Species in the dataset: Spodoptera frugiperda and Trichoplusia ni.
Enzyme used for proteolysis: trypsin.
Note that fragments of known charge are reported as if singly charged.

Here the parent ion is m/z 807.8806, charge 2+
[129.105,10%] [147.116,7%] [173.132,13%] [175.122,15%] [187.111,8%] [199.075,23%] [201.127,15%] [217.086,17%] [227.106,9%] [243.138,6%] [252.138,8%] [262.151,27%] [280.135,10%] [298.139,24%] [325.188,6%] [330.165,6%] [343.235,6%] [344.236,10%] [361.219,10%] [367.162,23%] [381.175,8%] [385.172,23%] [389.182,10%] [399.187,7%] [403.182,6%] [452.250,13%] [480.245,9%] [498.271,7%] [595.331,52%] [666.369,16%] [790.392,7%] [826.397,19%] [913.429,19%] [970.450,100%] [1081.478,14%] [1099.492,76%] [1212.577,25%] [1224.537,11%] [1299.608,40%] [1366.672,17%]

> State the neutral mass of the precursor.
Multiplying (m/z − 1.00728) by 2 gives a neutral mass of 1613.747 Da.

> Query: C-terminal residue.
R, that is, arginine.

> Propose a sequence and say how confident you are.
ESVSLEGSC[Carbamidomethyl]APHVSR (almost certain)

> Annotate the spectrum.
262.151: y(2)
298.139: b(3)-H2O
330.165: internal-SLE
361.219: y(3)
385.172: b(4)-H2O
403.182: b(4)
595.331: y(5)
666.369: y(6)
826.397: y(7)
913.429: y(8)
970.450: y(9)
1081.478: y(10)-H2O
1099.492: y(10)
1212.577: y(11)
1299.608: y(12)

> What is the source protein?
Nuclear pore membrane glycoprotein 210 (LOC118272255, A0A9R0ETW6, Spodoptera frugiperda), residues 685 to 699; it is shared, with other genes numbering 1.